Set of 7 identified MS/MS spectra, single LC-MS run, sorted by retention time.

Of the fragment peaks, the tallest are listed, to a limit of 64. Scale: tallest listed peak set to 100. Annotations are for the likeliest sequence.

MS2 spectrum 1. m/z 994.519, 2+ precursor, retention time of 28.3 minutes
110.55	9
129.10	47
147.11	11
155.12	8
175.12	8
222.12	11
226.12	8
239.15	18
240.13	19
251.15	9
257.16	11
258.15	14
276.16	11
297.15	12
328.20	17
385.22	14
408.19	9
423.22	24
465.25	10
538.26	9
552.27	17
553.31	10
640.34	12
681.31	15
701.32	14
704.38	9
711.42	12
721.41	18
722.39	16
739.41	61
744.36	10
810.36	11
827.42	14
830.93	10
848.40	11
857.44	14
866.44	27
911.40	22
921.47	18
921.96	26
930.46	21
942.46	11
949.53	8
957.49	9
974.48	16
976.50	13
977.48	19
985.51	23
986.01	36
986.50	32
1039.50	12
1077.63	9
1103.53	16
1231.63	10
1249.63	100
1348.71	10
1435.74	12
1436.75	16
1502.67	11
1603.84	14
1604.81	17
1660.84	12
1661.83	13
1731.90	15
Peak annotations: [(147.11, "y1"), (276.16, "y2"), (423.22, "y3"), (552.27, "y4"), (681.31, "y5"), (810.36, "y6"), (911.40, "y7"), (1039.50, "y8"), (1249.63, "y10"), (1348.71, "y11"), (1435.74, "y12"), (1603.84, "y14"), (1660.84, "y15"), (830.93, "y15^2"), (1731.90, "y16"), (866.44, "y16^2"), (930.46, "y17^2"), (257.16, "b2"), (328.20, "b3"), (385.22, "b4"), (553.31, "b6"), (640.34, "b7"), (739.41, "b8"), (1077.63, "b11"), (1436.75, "b14"), (921.47, "b17^2"), (129.10, "y1-H2O"), (258.15, "y2-H2O"), (1231.63, "y10-H2O"), (857.44, "y16-H2O^2"), (921.96, "y17-NH3^2"), (239.15, "b2-H2O"), (240.13, "b2-NH3"), (465.25, "b5-NH3"), (721.41, "b8-H2O"), (722.39, "b8-NH3"), (711.42, "a8"), (985.51, "precursor-H2O^2"), (986.01, "precursor-NH3^2"), (226.12, "internal AGP"), (297.15, "internal AGPA"), (1661.83, "y15 iso1")]
Peptide candidates:
1. KQAGPASVPLKTEEEFEK (very high, 99%)
Theoretical neutral mass: 1987.0262 Da
Share of listed intensity explained: 75%

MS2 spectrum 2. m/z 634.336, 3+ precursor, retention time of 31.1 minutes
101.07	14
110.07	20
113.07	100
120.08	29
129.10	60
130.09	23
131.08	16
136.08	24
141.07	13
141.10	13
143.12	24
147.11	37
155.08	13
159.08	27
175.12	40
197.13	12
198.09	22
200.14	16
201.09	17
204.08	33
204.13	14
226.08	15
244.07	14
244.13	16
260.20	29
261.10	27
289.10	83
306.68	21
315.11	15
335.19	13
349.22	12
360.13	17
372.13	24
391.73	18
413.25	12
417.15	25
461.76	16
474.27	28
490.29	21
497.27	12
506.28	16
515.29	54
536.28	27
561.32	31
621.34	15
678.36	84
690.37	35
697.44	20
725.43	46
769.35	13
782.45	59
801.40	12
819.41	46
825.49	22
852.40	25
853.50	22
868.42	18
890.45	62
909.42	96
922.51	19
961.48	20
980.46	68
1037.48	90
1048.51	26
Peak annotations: [(147.11, "y1"), (260.20, "y2"), (490.29, "y4"), (561.32, "y5"), (690.37, "y6"), (819.41, "y7"), (890.45, "y8"), (961.48, "y9"), (1048.51, "y10"), (515.29, "b5"), (306.68, "b6^2"), (725.43, "b7"), (782.45, "b8"), (391.73, "b8^2"), (129.10, "y1-H2O"), (130.09, "y1-NH3"), (801.40, "y7-H2O"), (922.51, "b10-H2O"), (461.76, "b10-H2O^2"), (697.44, "a7"), (497.27, "internal PLGASA")]
Peptide candidates:
1. LRSTGPLGASAAEEATELK (very high, 99%)
Theoretical neutral mass: 1899.9902 Da
Share of listed intensity explained: 35%
Protein: Ribosome-binding protein 1 (RRBP1, F7D6B3)
Species: Equus caballus

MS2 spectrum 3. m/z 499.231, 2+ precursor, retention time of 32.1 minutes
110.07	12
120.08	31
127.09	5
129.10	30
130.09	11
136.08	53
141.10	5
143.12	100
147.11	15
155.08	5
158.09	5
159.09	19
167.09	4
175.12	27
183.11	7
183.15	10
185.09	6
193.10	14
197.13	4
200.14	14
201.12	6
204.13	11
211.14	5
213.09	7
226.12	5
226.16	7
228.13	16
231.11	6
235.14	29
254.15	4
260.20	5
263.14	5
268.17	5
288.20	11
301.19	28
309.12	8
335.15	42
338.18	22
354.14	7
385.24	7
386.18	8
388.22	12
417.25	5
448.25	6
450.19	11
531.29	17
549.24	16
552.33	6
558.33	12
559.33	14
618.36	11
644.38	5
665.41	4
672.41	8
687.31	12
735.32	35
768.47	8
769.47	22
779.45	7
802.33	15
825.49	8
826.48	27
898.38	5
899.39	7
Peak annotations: [(175.12, "y1"), (335.15, "y2"), (549.24, "y4"), (735.32, "y5"), (898.38, "y6"), (263.14, "b2"), (158.09, "y1-NH3"), (235.14, "a2"), (136.08, "immonium Y"), (159.09, "immonium W")]
Peptide candidates:
1. VYWVDC[Carbamidomethyl]R (high, 95%)
Theoretical neutral mass: 996.4487 Da
Share of listed intensity explained: 26%
Protein: Low-density lipoprotein receptor-related protein 2 (LRP2, F6ZGI6)
Species: Equus caballus

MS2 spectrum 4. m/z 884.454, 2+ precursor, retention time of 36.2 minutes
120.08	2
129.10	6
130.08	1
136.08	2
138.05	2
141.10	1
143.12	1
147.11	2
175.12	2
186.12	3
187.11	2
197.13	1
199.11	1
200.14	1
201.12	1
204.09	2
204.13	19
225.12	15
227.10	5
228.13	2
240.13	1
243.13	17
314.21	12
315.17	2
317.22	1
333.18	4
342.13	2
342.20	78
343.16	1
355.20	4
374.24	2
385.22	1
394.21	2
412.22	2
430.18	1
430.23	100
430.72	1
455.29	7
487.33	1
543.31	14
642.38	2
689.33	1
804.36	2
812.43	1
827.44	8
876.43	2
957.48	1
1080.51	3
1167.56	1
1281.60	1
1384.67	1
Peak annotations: [(147.11, "y1"), (317.22, "y3"), (374.24, "y4"), (487.33, "y5"), (689.33, "b6"), (804.36, "b7"), (1167.56, "b10"), (1281.60, "b11"), (129.10, "y1-H2O"), (130.08, "y1-NH3"), (120.08, "immonium F"), (136.08, "immonium Y")]
Peptide candidates:
1. GRVNFDDYTVNLGGLK (high, 85%)
Theoretical neutral mass: 1766.8951 Da
Share of listed intensity explained: 6%

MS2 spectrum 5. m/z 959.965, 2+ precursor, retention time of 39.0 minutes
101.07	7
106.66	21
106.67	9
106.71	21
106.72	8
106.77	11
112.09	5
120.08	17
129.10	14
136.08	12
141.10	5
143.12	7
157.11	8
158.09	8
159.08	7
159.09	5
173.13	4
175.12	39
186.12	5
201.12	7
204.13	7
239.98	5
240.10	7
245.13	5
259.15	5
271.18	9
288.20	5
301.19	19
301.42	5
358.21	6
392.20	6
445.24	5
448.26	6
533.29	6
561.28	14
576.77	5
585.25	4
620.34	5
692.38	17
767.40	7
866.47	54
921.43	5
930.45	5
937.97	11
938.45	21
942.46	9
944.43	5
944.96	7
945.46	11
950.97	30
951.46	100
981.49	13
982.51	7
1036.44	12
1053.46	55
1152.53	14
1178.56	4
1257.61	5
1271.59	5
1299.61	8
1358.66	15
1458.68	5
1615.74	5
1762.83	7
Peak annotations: [(175.12, "y1"), (288.20, "y2"), (620.34, "y6"), (767.40, "y7"), (866.47, "y8"), (981.49, "y9"), (1257.61, "y11"), (1358.66, "y12"), (1615.74, "y14"), (1762.83, "y15"), (561.28, "b4"), (938.45, "b7"), (1053.46, "b8"), (1152.53, "b9"), (576.77, "b9^2"), (1299.61, "b10"), (157.11, "y1-H2O"), (158.09, "y1-NH3"), (271.18, "y2-NH3"), (358.21, "y3-NH3"), (445.24, "y4-NH3"), (1036.44, "b8-NH3"), (950.97, "precursor-H2O^2"), (951.46, "precursor-NH3^2"), (159.08, "internal SA"), (173.13, "internal SL-CO"), (201.12, "internal SL"), (101.07, "immonium Q"), (112.09, "immonium R-NH3"), (120.08, "immonium F")]
Peptide candidates:
1. RFQETFEDVFSASSLR (very high, 99%)
Theoretical neutral mass: 1917.9221 Da
Share of listed intensity explained: 63%
Protein: Tartrate-resistant acid phosphatase type 5 (ACP5, F6WFF6)
Species: Equus caballus

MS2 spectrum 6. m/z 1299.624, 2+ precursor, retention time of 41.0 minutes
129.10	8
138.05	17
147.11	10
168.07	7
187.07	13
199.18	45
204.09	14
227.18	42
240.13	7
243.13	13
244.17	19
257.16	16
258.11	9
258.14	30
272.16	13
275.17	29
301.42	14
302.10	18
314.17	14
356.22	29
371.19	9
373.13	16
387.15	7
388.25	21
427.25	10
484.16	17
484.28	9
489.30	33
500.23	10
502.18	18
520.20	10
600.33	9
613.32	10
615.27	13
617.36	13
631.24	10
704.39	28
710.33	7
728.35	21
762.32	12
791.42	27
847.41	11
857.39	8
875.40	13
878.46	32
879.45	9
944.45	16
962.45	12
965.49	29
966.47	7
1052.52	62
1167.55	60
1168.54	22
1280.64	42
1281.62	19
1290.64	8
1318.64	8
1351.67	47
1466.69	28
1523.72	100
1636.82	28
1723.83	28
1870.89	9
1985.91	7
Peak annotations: [(147.11, "y1"), (275.17, "y2"), (388.25, "y3"), (489.30, "y4"), (617.36, "y5"), (704.39, "y6"), (791.42, "y7"), (878.46, "y8"), (965.49, "y9"), (1052.52, "y10"), (1167.55, "y11"), (1280.64, "y12"), (1351.67, "y13"), (1466.69, "y14"), (1523.72, "y15"), (1636.82, "y16"), (1723.83, "y17"), (1870.89, "y18"), (1985.91, "y19"), (227.18, "b2"), (356.22, "b3"), (427.25, "b4"), (484.28, "b5"), (613.32, "b6"), (728.35, "b7"), (875.40, "b8"), (962.45, "b9"), (129.10, "y1-H2O"), (257.16, "y2-H2O"), (258.14, "y2-NH3"), (600.33, "y5-NH3"), (710.33, "b7-H2O"), (857.39, "b8-H2O"), (944.45, "b9-H2O"), (199.18, "a2"), (847.41, "a8"), (187.07, "internal GE"), (243.13, "internal LE"), (258.11, "internal EAG"), (302.10, "internal GED"), (314.17, "internal LEA"), (371.19, "internal LEAG"), (373.13, "internal AGED"), (387.15, "internal EAGE")]
Peptide candidates:
1. LLEAGEDFSLGDALDSSSSSQTIQK (very high, 99%)
Theoretical neutral mass: 2597.2344 Da
Share of listed intensity explained: 80%

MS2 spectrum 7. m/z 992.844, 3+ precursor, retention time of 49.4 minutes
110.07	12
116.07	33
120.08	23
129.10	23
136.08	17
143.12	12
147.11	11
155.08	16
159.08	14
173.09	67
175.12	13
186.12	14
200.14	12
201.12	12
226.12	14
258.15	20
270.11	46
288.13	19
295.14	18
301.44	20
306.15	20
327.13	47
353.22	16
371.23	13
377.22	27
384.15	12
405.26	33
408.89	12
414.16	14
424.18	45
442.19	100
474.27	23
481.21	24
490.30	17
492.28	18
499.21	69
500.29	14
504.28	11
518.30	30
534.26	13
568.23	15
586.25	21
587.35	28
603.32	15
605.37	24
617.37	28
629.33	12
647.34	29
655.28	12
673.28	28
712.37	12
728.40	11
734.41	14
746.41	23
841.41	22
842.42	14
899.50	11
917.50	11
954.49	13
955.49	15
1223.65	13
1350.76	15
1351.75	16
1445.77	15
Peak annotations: [(116.07, "y1"), (173.09, "y2"), (442.19, "y5"), (499.21, "y6"), (586.25, "y7"), (673.28, "y8"), (306.15, "b3"), (518.30, "b5"), (617.37, "b6"), (746.41, "b7"), (1350.76, "b13"), (155.08, "y2-H2O"), (270.11, "y3-H2O"), (327.13, "y4-H2O"), (424.18, "y5-H2O"), (481.21, "y6-H2O"), (655.28, "y8-H2O"), (288.13, "b3-H2O"), (500.29, "b5-H2O"), (728.40, "b7-H2O"), (490.30, "a5"), (159.08, "internal SA"), (201.12, "internal LS"), (226.12, "internal PGA"), (258.15, "internal SAV"), (371.23, "internal SAVL"), (492.28, "internal PPPLS"), (605.37, "internal PPPLSL"), (120.08, "immonium F"), (1351.75, "b13 iso1")]
Peptide candidates:
1. FSAVLVEPPPLSLPGASLSAQELSSGPGDGP (high, 90%)
Theoretical neutral mass: 2975.5128 Da
Share of listed intensity explained: 60%
Protein: Transcription intermediary factor 1-beta (TRIM28, A0A3Q2I129)
Species: Equus caballus

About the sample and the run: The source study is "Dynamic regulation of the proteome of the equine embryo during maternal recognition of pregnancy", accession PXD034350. The sample originates from Equus caballus. The study examines how the proteome and transcriptome of the equine embryo change during maternal recognition of pregnancy. Embryos were collected by uterine flushing from mares on days 10 to 13 after ovulation, and proteins were compared mainly between small (≤5 mm) and large (≥7 mm) embryos. The sample: material: embryo (conceptus). Digestion protease: trypsin. MS/MS on Q Exactive HF, fragmentation by HCD.